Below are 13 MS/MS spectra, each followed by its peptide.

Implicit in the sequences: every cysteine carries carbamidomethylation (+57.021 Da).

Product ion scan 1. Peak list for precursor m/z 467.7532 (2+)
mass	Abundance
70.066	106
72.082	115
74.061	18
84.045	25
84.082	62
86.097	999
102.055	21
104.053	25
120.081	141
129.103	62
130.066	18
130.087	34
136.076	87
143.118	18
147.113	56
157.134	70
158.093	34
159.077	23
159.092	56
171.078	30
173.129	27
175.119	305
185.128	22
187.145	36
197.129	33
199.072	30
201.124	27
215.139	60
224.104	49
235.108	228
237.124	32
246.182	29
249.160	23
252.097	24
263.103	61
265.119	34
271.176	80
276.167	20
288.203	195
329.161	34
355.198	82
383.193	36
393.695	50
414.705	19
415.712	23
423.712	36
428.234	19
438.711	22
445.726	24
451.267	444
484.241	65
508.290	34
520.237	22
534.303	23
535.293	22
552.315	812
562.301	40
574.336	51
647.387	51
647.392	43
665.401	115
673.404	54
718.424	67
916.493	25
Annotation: 175.119 -> y1+, 288.203 -> y2+, 451.267 -> y3+, 552.315 -> y4+, 665.401 -> y5+, 199.072 -> b2+, 383.193 -> b4+, 484.241 -> b5+, 158.093 -> y1-NH3+, 271.176 -> y2-NH3+, 534.303 -> y4-H2O+, 535.293 -> y4-NH3+, 647.387 -> y5-H2O+, 718.424 -> y6-H2O+, 252.097 -> b3-H2O+, 84.045 -> a1+, 171.078 -> a2+, 355.198 -> a4+, 157.134 -> int. AL-CO, 159.077 -> int. SA, 185.128 -> int. AL, 187.145 -> int. LT-CO, 197.129 -> int. LT-H2O, 215.139 -> int. LT, 237.124 -> int. TY-CO, 265.119 -> int. TY, 74.061 -> imm. T, 86.097 -> imm. L/I, 136.076 -> imm. Y
Sequences that fit:
  (pyro)-QSALTYLR (0.99)
PTMs: cyclisation to pyroglutamate on the N-terminus
Formula: C42H67N11O13
Calculated monoisotopic mass: 933.4920 Da
Share of listed intensity explained: 70%
Bonds covered: 6 of 7
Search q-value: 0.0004
Protein: Importin N-terminal domain-containing protein (SMACR_04697, A0A8S8ZN91)
Residues the ladder does not order: Q1-S2

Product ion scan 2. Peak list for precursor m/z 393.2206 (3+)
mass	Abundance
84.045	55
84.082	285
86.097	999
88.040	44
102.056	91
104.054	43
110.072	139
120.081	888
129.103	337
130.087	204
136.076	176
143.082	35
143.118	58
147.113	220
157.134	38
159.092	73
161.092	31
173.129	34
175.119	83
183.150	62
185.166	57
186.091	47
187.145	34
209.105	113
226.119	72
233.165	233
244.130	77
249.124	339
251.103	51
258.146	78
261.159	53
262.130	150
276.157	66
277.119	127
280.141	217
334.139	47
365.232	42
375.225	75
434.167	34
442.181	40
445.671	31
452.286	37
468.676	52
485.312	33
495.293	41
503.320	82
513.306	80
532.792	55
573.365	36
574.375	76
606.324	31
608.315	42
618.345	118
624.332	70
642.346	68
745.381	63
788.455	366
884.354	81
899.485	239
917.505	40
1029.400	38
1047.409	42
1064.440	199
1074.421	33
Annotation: 147.113 -> y1+, 276.157 -> y2+, 375.225 -> y3+, 503.320 -> y4+, 618.345 -> y5+, 788.455 -> y7+, 917.505 -> y8+, 532.792 -> y9++, 261.159 -> b2+, 129.103 -> y1-H2O+, 130.087 -> y1-NH3+, 258.146 -> y2-H2O+, 485.312 -> y4-H2O+, 899.485 -> y8-H2O+, 233.165 -> a2+, 244.130 -> int. DK, 249.124 -> int. FE-CO, 277.119 -> int. FE, 334.139 -> int. FEG, 84.045 -> imm. E-H2O, 84.082 -> imm. K-NH3, 86.097 -> imm. L/I, 88.040 -> imm. D, 102.056 -> imm. E, 120.081 -> imm. F
Sequences that fit:
  LFEGLDKVEK (0.99)
PTMs: none
Formula: C54H88N12O17
Calculated monoisotopic mass: 1176.6390 Da
Share of listed intensity explained: 66%
Bonds covered: 8 of 9
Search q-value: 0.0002
Protein: Glutathione S-transferase omega-like 2 (SMACR_01776, A0A8S9A670)
Residues the ladder does not order: G4-L5

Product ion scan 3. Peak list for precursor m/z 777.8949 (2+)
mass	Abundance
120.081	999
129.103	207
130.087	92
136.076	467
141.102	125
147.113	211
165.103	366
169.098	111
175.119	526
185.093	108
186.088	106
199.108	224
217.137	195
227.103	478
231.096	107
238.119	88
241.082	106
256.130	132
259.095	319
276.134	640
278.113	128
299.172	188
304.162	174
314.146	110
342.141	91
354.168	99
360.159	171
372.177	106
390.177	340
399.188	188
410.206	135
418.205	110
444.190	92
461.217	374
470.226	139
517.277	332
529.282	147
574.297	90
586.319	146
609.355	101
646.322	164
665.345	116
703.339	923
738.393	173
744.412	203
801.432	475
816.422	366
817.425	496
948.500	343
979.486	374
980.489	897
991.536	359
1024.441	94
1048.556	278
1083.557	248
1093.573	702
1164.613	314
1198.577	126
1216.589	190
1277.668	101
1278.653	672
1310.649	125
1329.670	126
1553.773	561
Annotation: 175.119 -> y1+, 609.355 -> y5+, 738.393 -> y6+, 991.536 -> y9+, 1048.556 -> y10+, 1310.649 -> y12+, 360.159 -> b3+, 217.137 -> a2+, 120.081 -> imm. F
Sequences that fit:
  MIDFGPGVESPLHR (0.99)
PTMs: none
Formula: C69H107N19O20S
Calculated monoisotopic mass: 1553.7660 Da
Share of listed intensity explained: 17%
Bonds covered: 7 of 13
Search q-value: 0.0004
Residues the ladder does not order: M1-I2, P6-V8, S10-H13

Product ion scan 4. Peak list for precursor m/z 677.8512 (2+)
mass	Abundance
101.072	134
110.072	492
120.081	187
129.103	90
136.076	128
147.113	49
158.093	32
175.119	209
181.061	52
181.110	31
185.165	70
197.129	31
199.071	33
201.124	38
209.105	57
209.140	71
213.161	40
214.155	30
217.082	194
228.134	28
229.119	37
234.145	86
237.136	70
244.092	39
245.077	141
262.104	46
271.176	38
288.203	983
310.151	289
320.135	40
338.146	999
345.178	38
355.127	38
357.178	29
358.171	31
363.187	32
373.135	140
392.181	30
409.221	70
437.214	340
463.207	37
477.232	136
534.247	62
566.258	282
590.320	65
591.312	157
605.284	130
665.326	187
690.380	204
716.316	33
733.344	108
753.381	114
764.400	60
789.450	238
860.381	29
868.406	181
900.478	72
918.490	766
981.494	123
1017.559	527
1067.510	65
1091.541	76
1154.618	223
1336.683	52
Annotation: 175.119 -> y1+, 288.203 -> y2+, 591.312 -> y5+, 690.380 -> y6+, 789.450 -> y7+, 918.490 -> y8+, 1017.559 -> y9+, 1154.618 -> y10+, 338.146 -> b3+, 437.214 -> b4+, 566.258 -> b5+, 665.326 -> b6+, 764.400 -> b7+, 1067.510 -> b10+, 158.093 -> y1-NH3+, 271.176 -> y2-NH3+, 900.478 -> y8-H2O+, 320.135 -> b3-H2O+, 310.151 -> a3+, 409.221 -> a4+, 181.110 -> int. AH-CO, 199.071 -> int. TD-H2O, 201.124 -> int. VE-CO, 209.105 -> int. AH, 209.140 -> int. HV-CO, 217.082 -> int. TD, 229.119 -> int. VE, 237.136 -> int. HV, 110.072 -> imm. H
Sequences that fit:
  (ac)-SAHVEVVSTDLR (0.99)
PTMs: acetylation on the N-terminus
Formula: C57H95N17O21
Calculated monoisotopic mass: 1353.6888 Da
Share of listed intensity explained: 72%
Bonds covered: 8 of 11
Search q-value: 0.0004
Protein: TUG ubiquitin-like domain-containing protein (SMACR_04581, A0A8S9A758)
Residues the ladder does not order: S1-A2, S8-D10

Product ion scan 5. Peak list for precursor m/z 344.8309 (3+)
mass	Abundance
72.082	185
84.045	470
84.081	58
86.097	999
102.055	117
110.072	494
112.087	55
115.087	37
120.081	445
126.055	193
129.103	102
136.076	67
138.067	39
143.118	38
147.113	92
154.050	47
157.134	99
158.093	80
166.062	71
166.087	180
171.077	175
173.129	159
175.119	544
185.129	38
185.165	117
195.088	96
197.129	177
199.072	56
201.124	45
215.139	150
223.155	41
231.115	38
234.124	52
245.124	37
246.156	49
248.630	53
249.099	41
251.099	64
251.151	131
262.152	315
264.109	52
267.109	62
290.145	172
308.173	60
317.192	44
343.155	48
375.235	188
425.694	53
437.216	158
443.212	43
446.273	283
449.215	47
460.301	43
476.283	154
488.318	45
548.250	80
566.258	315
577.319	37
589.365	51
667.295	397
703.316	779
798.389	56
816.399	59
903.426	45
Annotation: 175.119 -> y1+, 290.145 -> y2+, 437.216 -> y3+, 566.258 -> y4+, 703.316 -> y5+, 816.399 -> y6+, 903.426 -> y7+, 158.093 -> y1-NH3+, 548.250 -> y4-H2O+, 343.155 -> y5-H2O++, 798.389 -> y6-H2O+, 443.212 -> y7-H2O++, 199.072 -> b2-H2O+, 449.215 -> b4-H2O+, 102.055 -> a1+, 173.129 -> int. SL-CO, 201.124 -> int. SL, 223.155 -> int. LH-CO, 249.099 -> int. HE-H2O, 251.151 -> int. LH, 267.109 -> int. HE, 84.045 -> imm. E-H2O, 86.097 -> imm. L/I, 110.072 -> imm. H, 112.087 -> imm. R-NH3, 120.081 -> imm. F
Sequences that fit:
  ESLHEFDR (0.99)
PTMs: none
Formula: C44H65N13O16
Calculated monoisotopic mass: 1031.4672 Da
Share of listed intensity explained: 58%
Bonds covered: 7 of 7
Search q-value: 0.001
Residues the ladder does not order: none

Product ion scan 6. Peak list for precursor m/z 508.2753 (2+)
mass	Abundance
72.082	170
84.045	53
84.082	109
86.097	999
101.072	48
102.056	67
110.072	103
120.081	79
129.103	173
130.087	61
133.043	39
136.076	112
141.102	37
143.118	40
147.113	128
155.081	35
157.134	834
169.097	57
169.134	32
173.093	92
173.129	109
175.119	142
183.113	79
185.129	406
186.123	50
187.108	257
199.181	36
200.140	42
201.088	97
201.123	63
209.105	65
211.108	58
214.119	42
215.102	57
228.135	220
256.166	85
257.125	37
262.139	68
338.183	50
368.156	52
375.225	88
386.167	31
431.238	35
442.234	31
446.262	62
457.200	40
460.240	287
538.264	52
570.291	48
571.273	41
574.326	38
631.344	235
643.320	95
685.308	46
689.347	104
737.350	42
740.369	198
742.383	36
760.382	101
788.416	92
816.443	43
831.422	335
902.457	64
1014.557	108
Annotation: 147.113 -> y1+, 262.139 -> y2+, 375.225 -> y3+, 446.262 -> y4+, 574.326 -> y6+, 631.344 -> y7+, 760.382 -> y8+, 831.422 -> y9+, 185.129 -> b2+, 256.166 -> b3+, 442.234 -> b5+, 570.291 -> b7+, 129.103 -> y1-H2O+, 130.087 -> y1-NH3+, 742.383 -> y8-H2O+, 157.134 -> a2+, 173.093 -> int. AE-CO, 201.088 -> int. AE, 257.125 -> int. GGAA, 84.045 -> imm. E-H2O, 84.082 -> imm. K-NH3, 86.097 -> imm. L/I, 102.056 -> imm. E
Sequences that fit:
  AIAEGGAALDK (0.99)
PTMs: none
Formula: C43H74N12O16
Calculated monoisotopic mass: 1014.5346 Da
Share of listed intensity explained: 56%
Bonds covered: 8 of 10
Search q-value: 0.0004
Protein: Signal recognition particle subunit SRP72 (SMACR_07024, A0A8S9A1F2)
Residues the ladder does not order: A1-I2, G6-A7

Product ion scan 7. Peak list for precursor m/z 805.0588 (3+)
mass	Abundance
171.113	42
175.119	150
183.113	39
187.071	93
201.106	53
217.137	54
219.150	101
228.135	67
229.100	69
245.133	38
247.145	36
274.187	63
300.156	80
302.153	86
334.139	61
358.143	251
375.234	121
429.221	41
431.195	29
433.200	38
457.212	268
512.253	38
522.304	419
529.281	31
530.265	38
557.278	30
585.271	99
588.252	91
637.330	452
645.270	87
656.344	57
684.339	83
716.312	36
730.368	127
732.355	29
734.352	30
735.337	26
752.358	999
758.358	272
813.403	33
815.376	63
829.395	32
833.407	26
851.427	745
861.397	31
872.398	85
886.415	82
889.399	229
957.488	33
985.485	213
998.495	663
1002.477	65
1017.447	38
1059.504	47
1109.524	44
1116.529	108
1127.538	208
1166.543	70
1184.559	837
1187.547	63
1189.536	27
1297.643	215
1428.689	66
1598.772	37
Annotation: 175.119 -> y1+, 274.187 -> y2+, 375.234 -> y3+, 522.304 -> y4+, 637.330 -> y5+, 752.358 -> y6+, 851.427 -> y7+, 998.495 -> y8+, 1127.538 -> y9+, 1184.559 -> y10+, 1297.643 -> y11+, 1428.689 -> y12+, 228.135 -> b3+, 585.271 -> b6+, 684.339 -> b7+, 815.376 -> b8+, 872.398 -> b9+, 985.485 -> b10+, 1116.529 -> b11+, 734.352 -> y6-H2O+, 735.337 -> y6-NH3+, 1109.524 -> y9-H2O+, 1166.543 -> y10-H2O+, 557.278 -> a6+, 656.344 -> a7+, 957.488 -> a10+, 171.113 -> int. GL, 187.071 -> int. GE, 201.106 -> int. PM-CO, 217.137 -> int. LM-CO, 219.150 -> int. FV-CO, 229.100 -> int. PM, 245.133 -> int. LM, 247.145 -> int. FV, 300.156 -> int. LGE, 302.153 -> int. MGL, 334.139 -> int. GEF, 358.143 -> int. PME, 431.195 -> int. MLGE, 457.212 -> int. VPME, 588.252 -> int. PMEVM, 645.270 -> int. PMEVMG
Sequences that fit:
  AGVPMEVMGLMLGEFVDDFTVR (0.99)
PTMs: none
Formula: C107H169N25O32S3
Calculated monoisotopic mass: 2412.1528 Da
Share of listed intensity explained: 84%
Bonds covered: 17 of 21
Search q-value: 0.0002
Protein: MPN domain-containing protein (SMACR_01502, A0A8S8ZL55)
Residues the ladder does not order: A1-V3, P4-E6

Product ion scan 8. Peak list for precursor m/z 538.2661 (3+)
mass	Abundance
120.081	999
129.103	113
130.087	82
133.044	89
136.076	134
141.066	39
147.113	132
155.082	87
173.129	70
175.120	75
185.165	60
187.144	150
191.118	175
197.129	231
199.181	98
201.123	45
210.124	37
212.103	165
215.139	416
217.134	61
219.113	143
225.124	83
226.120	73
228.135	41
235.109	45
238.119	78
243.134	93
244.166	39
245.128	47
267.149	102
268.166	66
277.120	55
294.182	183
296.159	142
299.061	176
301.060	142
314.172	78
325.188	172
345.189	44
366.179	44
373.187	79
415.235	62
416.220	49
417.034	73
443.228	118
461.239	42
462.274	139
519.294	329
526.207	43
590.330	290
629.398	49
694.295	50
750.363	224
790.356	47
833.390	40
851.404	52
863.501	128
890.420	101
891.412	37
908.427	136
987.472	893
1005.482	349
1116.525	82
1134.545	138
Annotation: 147.113 -> y1+, 294.182 -> y2+, 462.274 -> y4+, 519.294 -> y5+, 590.330 -> y6+, 750.363 -> y7+, 851.404 -> y8+, 908.427 -> y9+, 1005.482 -> y10+, 243.134 -> b2+, 314.172 -> b3+, 461.239 -> b4+, 129.103 -> y1-H2O+, 130.087 -> y1-NH3+, 833.390 -> y8-H2O+, 890.420 -> y9-H2O+, 891.412 -> y9-NH3+, 987.472 -> y10-H2O+, 1134.545 -> y11-H2O+, 225.124 -> b2-H2O+, 296.159 -> b3-H2O+, 443.228 -> b4-H2O+, 215.139 -> a2+, 155.082 -> int. PG, 191.118 -> int. AF-CO, 217.134 -> int. FP-CO, 219.113 -> int. AF, 226.120 -> int. AGP, 245.128 -> int. FP, 366.179 -> int. AFF, 373.187 -> int. GPAF, 120.081 -> imm. F, 133.044 -> imm. C(cam)
Sequences that fit:
  ELAFFPGTCAGPAFK (0.99)
PTMs: only the fixed ones
Formula: C76H109N17O20S
Calculated monoisotopic mass: 1611.7756 Da
Share of listed intensity explained: 69%
Bonds covered: 12 of 14
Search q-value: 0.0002
Protein: BPL/LPL catalytic domain-containing protein (SMACR_00725, A0A8S9A2F1)
Residues the ladder does not order: E1-L2, P12-A13

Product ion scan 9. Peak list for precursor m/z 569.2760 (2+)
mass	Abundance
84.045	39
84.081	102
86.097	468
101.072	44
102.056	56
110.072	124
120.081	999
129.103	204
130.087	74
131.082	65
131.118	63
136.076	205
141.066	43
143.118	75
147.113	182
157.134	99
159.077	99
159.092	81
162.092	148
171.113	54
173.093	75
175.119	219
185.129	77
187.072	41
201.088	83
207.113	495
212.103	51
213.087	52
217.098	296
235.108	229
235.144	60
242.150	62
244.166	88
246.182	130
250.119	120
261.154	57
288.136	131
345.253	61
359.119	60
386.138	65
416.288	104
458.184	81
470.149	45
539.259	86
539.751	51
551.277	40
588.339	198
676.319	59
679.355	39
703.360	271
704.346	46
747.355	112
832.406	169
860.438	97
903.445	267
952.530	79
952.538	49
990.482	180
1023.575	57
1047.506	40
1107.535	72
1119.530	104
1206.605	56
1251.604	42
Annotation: 147.113 -> y1+, 246.182 -> y2+, 345.253 -> y3+, 416.288 -> y4+, 588.339 -> y6+, 703.360 -> y7+, 832.406 -> y8+, 903.445 -> y9+, 990.482 -> y10+, 235.108 -> b2+, 129.103 -> y1-H2O+, 130.087 -> y1-NH3+, 217.098 -> b2-H2O+, 288.136 -> b3-H2O+, 207.113 -> a2+, 131.082 -> int. SA-CO, 141.066 -> int. SA-H2O, 143.118 -> int. AV-CO, 159.077 -> int. SA, 171.113 -> int. AV, 173.093 -> int. AE-CO, 187.072 -> int. DA, 201.088 -> int. AE, 359.119 -> int. DGDA, 84.045 -> imm. E-H2O, 84.081 -> imm. K-NH3, 102.056 -> imm. E, 120.081 -> imm. F
Sequences that fit:
  FSAEDGDAVVK (0.99)
PTMs: none
Formula: C49H76N12O19
Calculated monoisotopic mass: 1136.5350 Da
Share of listed intensity explained: 60%
Bonds covered: 9 of 10
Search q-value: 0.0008
Protein: Peroxisomal hydratase-dehydrogenase-epimerase (SMACR_09269, A0A8S8ZHD1)
Residues the ladder does not order: G6-D7

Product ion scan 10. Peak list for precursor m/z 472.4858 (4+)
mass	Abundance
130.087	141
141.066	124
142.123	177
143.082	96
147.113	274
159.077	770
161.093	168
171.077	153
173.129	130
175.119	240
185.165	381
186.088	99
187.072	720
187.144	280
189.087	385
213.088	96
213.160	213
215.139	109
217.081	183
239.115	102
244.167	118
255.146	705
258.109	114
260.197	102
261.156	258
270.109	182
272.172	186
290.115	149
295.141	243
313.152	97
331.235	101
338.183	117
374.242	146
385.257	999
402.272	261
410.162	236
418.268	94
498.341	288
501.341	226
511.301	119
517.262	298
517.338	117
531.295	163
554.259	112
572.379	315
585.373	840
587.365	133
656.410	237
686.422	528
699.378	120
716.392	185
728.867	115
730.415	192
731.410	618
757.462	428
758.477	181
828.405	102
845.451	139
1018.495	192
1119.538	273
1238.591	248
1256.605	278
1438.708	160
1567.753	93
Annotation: 147.113 -> y1+, 261.156 -> y2+, 374.242 -> y3+, 511.301 -> y4+, 699.378 -> y6+, 1018.495 -> y9+, 1119.538 -> y10+, 1256.605 -> y11+, 728.867 -> y13++, 215.139 -> b2+, 130.087 -> y1-NH3+, 1238.591 -> y11-H2O+, 1438.708 -> y13-H2O+, 1567.753 -> y14-H2O+, 187.144 -> a2+
Sequences that fit:
  ITSESIHTGFDSTHINK (0.99)
PTMs: none
Formula: C81H127N23O29
Calculated monoisotopic mass: 1885.9170 Da
Share of listed intensity explained: 18%
Bonds covered: 10 of 16
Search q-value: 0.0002
Protein: Hsp90 chaperone protein kinase-targeting subunit (SMACR_01906, A0A8S8ZTC9)
Residues the ladder does not order: I1-T2, S3-E4, S5-I6, G9-D11, S12-T13

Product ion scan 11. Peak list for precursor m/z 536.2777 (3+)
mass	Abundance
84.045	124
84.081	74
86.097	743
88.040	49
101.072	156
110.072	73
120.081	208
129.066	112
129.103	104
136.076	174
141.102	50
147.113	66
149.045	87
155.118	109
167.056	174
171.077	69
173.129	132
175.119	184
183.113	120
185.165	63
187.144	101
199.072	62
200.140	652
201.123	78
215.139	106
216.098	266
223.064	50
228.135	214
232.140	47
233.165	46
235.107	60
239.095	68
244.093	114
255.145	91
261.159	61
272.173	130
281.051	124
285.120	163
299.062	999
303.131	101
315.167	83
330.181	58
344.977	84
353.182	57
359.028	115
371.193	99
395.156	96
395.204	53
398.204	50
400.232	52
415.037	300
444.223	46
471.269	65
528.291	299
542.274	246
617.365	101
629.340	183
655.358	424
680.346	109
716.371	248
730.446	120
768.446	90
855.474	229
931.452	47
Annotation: 175.119 -> y1+, 272.173 -> y2+, 400.232 -> y3+, 471.269 -> y4+, 528.291 -> y5+, 629.340 -> y6+, 716.371 -> y7+, 228.135 -> b2+, 255.145 -> y2-NH3+, 444.223 -> b4-H2O+, 200.140 -> a2+, 285.120 -> int. SQS-H2O, 303.131 -> int. SQS, 84.045 -> imm. Q-NH3, 86.097 -> imm. L/I, 101.072 -> imm. Q, 120.081 -> imm. F
Sequences that fit:
  NIFSITSQSTGAQPR (0.99)
PTMs: none
Formula: C68H111N21O24
Calculated monoisotopic mass: 1605.8111 Da
Share of listed intensity explained: 38%
Bonds covered: 8 of 14
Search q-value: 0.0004
Protein: nitric oxide dioxygenase (SMACR_05696, A0A8S8ZP45)
Residues the ladder does not order: N1-I2, F3-Q8

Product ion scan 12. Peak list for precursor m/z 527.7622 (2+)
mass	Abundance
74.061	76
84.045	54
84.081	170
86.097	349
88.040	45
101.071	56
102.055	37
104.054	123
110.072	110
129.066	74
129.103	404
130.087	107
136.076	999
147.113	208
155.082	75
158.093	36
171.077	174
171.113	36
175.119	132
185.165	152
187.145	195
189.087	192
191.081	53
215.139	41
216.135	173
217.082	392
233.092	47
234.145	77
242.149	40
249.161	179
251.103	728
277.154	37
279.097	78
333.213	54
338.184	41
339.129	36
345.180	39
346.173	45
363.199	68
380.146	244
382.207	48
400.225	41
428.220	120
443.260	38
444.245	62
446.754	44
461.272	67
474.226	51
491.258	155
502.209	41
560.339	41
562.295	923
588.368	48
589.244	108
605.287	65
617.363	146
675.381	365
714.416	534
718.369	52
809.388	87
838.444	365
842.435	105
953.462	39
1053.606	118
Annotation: 175.119 -> y1+, 363.199 -> y3+, 491.258 -> y4+, 562.295 -> y5+, 675.381 -> y6+, 838.444 -> y7+, 953.462 -> y8+, 217.082 -> b2+, 380.146 -> b3+, 158.093 -> y1-NH3+, 346.173 -> y3-NH3+, 474.226 -> y4-NH3+, 74.061 -> a1+, 189.087 -> a2+, 249.161 -> int. YI-CO, 251.103 -> int. DY-CO, 277.154 -> int. YI, 279.097 -> int. DY, 84.045 -> imm. Q-NH3, 86.097 -> imm. L/I, 88.040 -> imm. D, 101.071 -> imm. Q, 136.076 -> imm. Y
Sequences that fit:
  TDYIAQTSR (0.99)
PTMs: none
Formula: C44H71N13O17
Calculated monoisotopic mass: 1053.5091 Da
Share of listed intensity explained: 57%
Bonds covered: 7 of 8
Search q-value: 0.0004
Protein: Amine oxidase (SMACR_00731, A0A8S9A3S4)
Residues the ladder does not order: T7-S8

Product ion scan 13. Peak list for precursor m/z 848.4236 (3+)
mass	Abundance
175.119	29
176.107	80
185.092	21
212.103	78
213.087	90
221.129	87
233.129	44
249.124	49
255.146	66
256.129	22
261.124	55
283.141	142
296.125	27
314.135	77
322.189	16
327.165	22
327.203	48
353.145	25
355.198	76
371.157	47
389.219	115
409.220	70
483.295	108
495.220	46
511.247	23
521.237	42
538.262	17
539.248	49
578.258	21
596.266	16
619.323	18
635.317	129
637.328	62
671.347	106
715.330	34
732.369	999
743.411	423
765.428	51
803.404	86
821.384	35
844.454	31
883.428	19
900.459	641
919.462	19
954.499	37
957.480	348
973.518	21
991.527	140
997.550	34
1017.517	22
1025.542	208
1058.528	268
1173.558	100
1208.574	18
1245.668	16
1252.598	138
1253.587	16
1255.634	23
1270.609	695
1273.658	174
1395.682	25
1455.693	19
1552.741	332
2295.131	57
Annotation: 175.119 -> y1+, 322.189 -> y2+, 409.220 -> y3+, 538.262 -> y4+, 635.317 -> y5+, 732.369 -> y6+, 803.404 -> y7+, 900.459 -> y8+, 957.480 -> y9+, 1058.528 -> y10+, 1173.558 -> y11+, 1270.609 -> y12+, 1455.693 -> y15+, 1552.741 -> y16+, 2295.131 -> y23+, 249.124 -> b2+, 991.527 -> b9+, 1273.658 -> b13+, 521.237 -> y4-NH3+, 261.124 -> y4-NH3++, 883.428 -> y8-NH3+, 1252.598 -> y12-H2O+, 1253.587 -> y12-NH3+, 619.323 -> b5-H2O+, 973.518 -> b9-H2O+, 221.129 -> a2+, 1245.668 -> a13+, 185.092 -> int. PD-CO, 212.103 -> int. PGG, 213.087 -> int. PD, 256.129 -> int. PTG, 283.141 -> int. PGGA, 296.125 -> int. PDT-H2O, 314.135 -> int. PDT, 327.165 -> int. TGPA, 327.203 -> int. KPT, 355.198 -> int. PTGV, 371.157 -> int. PDTG, 389.219 -> int. PYK, 495.220 -> int. PGGAPD, 539.248 -> int. PDTGPA
Sequences that fit:
  FTPYKPTGVPGGAPDTGPAPPESFR (0.99)
PTMs: none
Formula: C117H171N29O35
Calculated monoisotopic mass: 2542.2492 Da
Share of listed intensity explained: 78%
Bonds covered: 15 of 24
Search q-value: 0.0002
Protein: Serine/threonine-protein phosphatase 2A activator (SMACR_03446, A0A8S8ZVF7)
Residues the ladder does not order: F1-T2, P3-V9, G11-A13

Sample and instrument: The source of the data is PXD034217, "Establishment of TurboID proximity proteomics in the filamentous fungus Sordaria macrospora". Taxonomy: Sordaria macrospora. Proteolysis was carried out with trypsin. Instrument = Q Exactive HF. The software merged each recognised isotope cluster into one peak at charge 1.